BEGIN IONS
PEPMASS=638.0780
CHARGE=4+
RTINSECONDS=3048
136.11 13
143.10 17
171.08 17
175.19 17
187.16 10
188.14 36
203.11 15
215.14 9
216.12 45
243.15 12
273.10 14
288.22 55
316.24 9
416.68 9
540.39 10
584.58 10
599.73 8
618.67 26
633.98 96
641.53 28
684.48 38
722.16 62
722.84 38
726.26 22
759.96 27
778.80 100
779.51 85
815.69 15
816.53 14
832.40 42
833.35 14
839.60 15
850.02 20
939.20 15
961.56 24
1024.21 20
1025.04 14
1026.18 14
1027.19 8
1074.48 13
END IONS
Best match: NTGLLESQLSRHDQMLSVHDIR
Confidence: very strong
Modifications: none; Formula: C106H177N35O36S; Monoisotopic mass: 2548.2816 Da; Precursor mass error: +0.5 ppm; Cleavages seen: 9 of 21; Protein: TNF receptor-associated factor 3 (Traf3, Q60803); Observed mass: 2548.283 Da
Annotation:
y1 175.19
a2 188.14
b2 216.12
b3 273.10
y2 288.22
y4 540.39
parent-H2O⁴⁺ 633.98
y16³⁺ 641.53
y17³⁺ 684.48
y18³⁺ 722.16
y6 or b13²⁺ 726.26
y19³⁺ 759.96
y20³⁺ 778.80
y7 839.60
y16²⁺ 961.56

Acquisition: The sample derives from Mus musculus. Experimental condition: strain: Swiss; material: brain synaptic membrane fraction; time: postnatal day 15. Proteins were proteolysed with trypsin. Instrument used: Orbitrap Fusion. Fragmentation used: HCD. Fragment tolerance: 0.5 m/z.